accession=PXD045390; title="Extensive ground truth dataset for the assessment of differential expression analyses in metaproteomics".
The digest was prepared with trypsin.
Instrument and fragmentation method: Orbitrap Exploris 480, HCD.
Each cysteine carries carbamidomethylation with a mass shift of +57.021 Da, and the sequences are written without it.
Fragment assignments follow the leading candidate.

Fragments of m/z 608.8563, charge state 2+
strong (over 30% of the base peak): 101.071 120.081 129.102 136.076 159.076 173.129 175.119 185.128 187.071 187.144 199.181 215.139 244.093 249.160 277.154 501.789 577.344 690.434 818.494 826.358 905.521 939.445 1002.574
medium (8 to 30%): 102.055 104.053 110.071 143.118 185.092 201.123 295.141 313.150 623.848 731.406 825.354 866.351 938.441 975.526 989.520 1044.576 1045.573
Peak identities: 175.119: y1 | 577.344: y5 | 690.434: y6 | 818.494: y7 | 905.521: y8 | 1002.574: y9 | 501.789: y9++ | 215.139: b2 | 187.144: a2 | 295.141: int(PSQ-H2O) | 313.150: int(PSQ) | 101.071: Imm-Q | 120.081: Imm-F
Putative peptide: TLPSQIAFLAR, possible; or TLPSQLAFLAR, possible